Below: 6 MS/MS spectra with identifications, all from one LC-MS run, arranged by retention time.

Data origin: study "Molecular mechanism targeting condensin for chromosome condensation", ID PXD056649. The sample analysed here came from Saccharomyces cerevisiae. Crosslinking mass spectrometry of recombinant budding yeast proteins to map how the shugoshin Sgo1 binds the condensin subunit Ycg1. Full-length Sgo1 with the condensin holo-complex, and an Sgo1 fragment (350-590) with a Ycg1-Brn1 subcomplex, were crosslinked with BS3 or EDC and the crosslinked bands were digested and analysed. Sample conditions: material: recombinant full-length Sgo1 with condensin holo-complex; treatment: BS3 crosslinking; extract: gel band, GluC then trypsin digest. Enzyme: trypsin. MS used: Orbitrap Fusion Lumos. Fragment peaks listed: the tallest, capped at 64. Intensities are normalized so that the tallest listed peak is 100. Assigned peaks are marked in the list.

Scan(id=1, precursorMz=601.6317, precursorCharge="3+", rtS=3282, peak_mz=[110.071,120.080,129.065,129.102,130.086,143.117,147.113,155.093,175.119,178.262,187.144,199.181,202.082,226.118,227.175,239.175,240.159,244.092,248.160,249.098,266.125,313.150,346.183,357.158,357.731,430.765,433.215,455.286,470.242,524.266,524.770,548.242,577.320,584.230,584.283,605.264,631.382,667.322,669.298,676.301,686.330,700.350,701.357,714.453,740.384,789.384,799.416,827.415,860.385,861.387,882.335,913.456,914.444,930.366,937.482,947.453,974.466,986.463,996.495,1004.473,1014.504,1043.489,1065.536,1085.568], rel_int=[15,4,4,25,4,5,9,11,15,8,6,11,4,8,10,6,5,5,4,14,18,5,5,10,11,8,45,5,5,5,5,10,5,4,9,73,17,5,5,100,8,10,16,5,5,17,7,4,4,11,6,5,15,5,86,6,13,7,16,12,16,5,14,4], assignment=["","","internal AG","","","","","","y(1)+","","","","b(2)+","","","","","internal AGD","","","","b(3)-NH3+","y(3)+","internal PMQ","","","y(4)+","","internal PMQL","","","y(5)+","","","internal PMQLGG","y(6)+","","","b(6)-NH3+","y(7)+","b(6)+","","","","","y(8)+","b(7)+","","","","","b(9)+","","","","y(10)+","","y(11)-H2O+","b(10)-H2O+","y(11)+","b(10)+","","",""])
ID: SNKPMQLGGTIAGDSGNR, probability 0.99
PTMs: none | Mass error: -0.5 ppm | Matched intensity: 47% | Source protein: Serine/threonine-protein kinase AKL1 (AKL1, P38080) | Protein's organism: Saccharomyces cerevisiae

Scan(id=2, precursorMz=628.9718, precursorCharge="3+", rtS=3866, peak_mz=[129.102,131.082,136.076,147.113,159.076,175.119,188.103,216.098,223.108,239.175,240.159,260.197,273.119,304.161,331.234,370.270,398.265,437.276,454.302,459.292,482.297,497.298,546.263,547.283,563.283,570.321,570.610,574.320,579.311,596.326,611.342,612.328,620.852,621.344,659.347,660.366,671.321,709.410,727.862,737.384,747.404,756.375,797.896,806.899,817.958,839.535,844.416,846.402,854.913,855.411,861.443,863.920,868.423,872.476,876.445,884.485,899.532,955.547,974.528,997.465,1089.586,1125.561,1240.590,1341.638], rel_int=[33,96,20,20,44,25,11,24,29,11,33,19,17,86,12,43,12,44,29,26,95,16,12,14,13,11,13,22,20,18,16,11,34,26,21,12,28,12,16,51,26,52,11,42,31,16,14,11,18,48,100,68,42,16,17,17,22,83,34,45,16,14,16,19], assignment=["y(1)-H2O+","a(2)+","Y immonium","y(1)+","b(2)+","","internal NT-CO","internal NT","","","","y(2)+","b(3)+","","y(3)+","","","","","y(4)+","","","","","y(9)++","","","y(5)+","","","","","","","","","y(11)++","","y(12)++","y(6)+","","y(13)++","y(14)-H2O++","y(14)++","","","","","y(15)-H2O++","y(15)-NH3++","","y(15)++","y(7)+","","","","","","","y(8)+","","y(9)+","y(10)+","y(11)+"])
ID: SANTGLTDKEMYDQALK, probability 0.99
PTMs: none | Mass error: +0.0 ppm | Matched intensity: 44% | Source protein: Meiotic sister-chromatid recombination protein 3 (MSC3, Q05812) | Protein's organism: Saccharomyces cerevisiae

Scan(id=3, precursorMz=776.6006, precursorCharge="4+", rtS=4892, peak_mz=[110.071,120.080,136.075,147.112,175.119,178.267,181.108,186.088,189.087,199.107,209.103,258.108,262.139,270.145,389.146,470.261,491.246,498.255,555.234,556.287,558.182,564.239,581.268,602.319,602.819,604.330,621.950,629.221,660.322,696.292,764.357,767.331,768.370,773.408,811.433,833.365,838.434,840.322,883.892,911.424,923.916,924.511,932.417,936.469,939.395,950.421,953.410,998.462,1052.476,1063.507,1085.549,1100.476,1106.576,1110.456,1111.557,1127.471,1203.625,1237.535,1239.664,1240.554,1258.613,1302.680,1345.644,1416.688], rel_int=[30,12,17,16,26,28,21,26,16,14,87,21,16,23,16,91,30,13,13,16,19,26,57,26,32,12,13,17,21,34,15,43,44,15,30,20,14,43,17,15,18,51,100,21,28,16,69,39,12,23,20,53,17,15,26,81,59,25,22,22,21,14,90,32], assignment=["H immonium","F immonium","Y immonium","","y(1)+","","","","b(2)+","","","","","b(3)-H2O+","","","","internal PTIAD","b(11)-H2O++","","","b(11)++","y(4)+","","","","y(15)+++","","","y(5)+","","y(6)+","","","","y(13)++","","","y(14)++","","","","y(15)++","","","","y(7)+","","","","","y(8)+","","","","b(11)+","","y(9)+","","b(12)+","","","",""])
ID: STVSANHSNNDIPTIADEHFWADNYER, probability 0.90
PTMs: none | Mass error: +0.9 ppm | Matched intensity: 37% | Source protein: Condensin complex subunit 2 (BRN1, P38170) | Protein's organism: Saccharomyces cerevisiae

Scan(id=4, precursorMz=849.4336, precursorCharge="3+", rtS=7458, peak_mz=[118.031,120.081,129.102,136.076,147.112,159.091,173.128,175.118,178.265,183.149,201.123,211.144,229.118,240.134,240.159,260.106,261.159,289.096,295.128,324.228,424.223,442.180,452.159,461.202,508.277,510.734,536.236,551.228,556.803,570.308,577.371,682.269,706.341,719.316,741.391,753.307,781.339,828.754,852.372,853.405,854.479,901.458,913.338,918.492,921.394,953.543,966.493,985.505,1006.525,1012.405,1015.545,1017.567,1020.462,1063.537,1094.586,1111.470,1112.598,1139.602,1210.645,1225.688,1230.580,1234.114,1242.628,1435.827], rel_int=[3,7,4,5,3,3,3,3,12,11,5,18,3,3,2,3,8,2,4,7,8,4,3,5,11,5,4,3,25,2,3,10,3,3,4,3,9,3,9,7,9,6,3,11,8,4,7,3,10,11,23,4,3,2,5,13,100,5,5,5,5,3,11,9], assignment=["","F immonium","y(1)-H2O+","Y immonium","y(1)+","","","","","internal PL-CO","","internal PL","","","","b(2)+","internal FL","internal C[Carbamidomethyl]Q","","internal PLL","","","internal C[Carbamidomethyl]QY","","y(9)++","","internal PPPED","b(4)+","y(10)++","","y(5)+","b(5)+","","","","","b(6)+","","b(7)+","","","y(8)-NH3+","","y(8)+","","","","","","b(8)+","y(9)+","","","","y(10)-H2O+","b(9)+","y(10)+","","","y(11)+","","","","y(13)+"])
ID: VC[Carbamidomethyl]QYMVAC[Carbamidomethyl]VPLLPPPEDVAFLK, probability 0.99
PTMs: carbamidomethylation on C2 and carbamidomethylation on C8 | Mass error: +0.3 ppm | Matched intensity: 66% | Source protein: 26S proteasome regulatory subunit RPN1 (RPN1, P38764) | Protein's organism: Saccharomyces cerevisiae

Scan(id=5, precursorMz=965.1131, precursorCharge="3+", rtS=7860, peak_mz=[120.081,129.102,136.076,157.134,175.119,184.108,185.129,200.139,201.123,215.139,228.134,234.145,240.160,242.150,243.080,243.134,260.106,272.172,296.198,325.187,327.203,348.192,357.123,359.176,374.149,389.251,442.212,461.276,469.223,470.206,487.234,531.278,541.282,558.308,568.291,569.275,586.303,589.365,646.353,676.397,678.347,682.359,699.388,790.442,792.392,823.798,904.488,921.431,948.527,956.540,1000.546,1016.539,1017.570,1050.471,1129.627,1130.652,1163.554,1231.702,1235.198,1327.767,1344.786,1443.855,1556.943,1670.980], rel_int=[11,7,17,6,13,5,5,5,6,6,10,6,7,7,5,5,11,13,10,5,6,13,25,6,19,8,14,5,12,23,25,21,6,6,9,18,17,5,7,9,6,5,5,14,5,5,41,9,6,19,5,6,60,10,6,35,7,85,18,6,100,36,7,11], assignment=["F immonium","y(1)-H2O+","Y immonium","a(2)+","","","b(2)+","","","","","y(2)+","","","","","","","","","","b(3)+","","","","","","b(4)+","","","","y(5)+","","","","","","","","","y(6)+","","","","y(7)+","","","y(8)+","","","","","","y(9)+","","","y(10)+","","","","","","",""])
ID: AIYLYC[Carbamidomethyl]LDNNITEM[Oxidation]LEENFPEASK, probability 0.90
PTMs: carbamidomethylation on C6 and oxidation on M14 | Mass error: -0.8 ppm | Matched intensity: 14% | Source protein: Condensin complex subunit 3 (YCG1, Q06680) | Protein's organism: Saccharomyces cerevisiae

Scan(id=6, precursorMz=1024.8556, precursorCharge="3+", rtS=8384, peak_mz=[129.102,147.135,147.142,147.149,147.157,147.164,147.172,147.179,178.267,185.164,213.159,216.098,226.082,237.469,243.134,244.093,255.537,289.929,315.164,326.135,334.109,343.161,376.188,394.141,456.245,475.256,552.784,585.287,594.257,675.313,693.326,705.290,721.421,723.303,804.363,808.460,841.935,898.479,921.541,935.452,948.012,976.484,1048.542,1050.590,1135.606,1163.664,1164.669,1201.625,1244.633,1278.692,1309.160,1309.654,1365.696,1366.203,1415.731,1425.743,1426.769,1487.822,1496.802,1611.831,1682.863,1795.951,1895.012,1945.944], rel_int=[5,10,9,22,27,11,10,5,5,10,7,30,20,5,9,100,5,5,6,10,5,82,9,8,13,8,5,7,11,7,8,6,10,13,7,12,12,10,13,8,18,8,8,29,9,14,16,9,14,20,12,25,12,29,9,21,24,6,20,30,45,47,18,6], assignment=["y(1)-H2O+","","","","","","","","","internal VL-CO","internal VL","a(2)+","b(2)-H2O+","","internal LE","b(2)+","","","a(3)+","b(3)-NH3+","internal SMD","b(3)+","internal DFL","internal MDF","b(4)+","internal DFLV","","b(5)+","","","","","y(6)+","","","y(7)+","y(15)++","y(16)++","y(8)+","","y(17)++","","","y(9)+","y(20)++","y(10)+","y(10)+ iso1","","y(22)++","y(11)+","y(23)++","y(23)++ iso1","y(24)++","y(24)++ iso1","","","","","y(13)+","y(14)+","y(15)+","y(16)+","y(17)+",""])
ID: NEVLESMDFLVLADAFDIELSEFGIKK, probability 0.99
PTMs: none | Mass error: +1.2 ppm | Matched intensity: 73% | Source protein: Condensin complex subunit 1 (YCS4, Q06156) | Protein's organism: Saccharomyces cerevisiae